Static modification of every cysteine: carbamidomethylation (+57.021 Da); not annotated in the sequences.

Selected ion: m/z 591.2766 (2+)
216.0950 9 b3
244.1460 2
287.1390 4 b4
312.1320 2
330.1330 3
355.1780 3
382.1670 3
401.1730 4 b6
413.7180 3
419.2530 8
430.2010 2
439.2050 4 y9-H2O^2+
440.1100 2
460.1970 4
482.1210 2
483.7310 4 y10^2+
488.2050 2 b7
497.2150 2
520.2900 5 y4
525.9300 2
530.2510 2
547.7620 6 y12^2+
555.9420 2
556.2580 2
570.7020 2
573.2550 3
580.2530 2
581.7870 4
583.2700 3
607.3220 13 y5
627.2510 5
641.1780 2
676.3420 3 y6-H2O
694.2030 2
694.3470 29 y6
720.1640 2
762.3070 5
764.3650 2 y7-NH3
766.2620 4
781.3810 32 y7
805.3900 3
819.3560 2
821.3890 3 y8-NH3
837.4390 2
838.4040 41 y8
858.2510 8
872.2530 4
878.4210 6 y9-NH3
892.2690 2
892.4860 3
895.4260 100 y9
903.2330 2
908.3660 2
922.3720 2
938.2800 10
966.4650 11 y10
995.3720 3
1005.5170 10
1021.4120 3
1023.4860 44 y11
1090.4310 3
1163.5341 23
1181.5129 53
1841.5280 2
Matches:
#1 SAGAGGSSSTMLR	very strong, 99%
Theoretical neutral mass: 1180.5506 Da
Precursor error: -10.1 ppm
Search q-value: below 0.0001
From protein: Protein transport protein Sec61 subunit beta (PDIGIT_LOCUS10502, A0A9W4UK12)
Residues the ladder does not order: T10-R13

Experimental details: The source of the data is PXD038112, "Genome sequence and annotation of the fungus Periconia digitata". The biological source of the sample is Periconia digitata. Recorded for this sample: strain: Y3 (CNCM I-4278); material: mycelium. The digesting enzyme was trypsin. Spectra from timsTOF Pro.